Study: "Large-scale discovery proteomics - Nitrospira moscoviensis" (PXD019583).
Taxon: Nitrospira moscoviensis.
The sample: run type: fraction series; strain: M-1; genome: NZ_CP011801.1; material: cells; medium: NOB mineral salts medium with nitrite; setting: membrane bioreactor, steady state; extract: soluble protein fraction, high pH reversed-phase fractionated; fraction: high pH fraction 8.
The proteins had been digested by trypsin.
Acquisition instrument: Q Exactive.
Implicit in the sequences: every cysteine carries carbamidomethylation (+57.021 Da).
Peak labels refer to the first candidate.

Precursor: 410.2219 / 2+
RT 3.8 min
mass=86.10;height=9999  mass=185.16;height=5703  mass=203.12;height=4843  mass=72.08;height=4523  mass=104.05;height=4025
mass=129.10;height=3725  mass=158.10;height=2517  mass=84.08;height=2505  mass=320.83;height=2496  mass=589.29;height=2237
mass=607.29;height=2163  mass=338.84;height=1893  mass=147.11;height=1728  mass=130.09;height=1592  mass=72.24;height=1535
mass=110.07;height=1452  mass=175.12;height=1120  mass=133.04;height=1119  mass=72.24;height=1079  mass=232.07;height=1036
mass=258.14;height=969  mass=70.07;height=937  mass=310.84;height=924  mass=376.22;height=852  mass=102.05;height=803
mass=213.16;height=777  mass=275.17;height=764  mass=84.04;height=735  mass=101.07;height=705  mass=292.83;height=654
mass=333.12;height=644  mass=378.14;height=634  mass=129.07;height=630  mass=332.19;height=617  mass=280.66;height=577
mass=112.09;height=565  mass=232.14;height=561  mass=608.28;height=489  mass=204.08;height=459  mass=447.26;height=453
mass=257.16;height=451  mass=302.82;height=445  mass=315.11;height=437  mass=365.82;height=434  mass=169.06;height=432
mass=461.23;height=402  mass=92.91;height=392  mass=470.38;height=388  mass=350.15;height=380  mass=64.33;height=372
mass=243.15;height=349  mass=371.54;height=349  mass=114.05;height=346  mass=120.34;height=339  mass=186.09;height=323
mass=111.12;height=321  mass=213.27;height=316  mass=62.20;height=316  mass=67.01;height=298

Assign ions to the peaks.
72.08 [immonium V], 84.04 [immonium Q-NH3], 84.08 [immonium K-NH3], 86.10 [immonium L/I], 101.07 [immonium Q], 129.10 [y1-H2O], 130.09 [y1-NH3], 133.04 [immonium C(cam)], 147.11 [y1], 185.16 [a2], 213.16 [b2], 257.16 [y2-H2O], 258.14 [y2-NH3], 275.17 [y2], 315.11 [internal-CAT-H2O], 333.12 [internal-CAT], 376.22 [y3], 447.26 [y4], 607.29 [y5]

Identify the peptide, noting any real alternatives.
LVCATQK, near certain

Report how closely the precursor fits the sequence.
Since the calculated m/z is 410.2233, the error works out to -3.4 ppm.

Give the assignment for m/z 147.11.
The peak at m/z 147.11 comes from y1, that is, the last residue (K), charge 1+.

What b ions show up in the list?
b2.

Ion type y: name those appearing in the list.
y1, y2, y3, y4 and y5.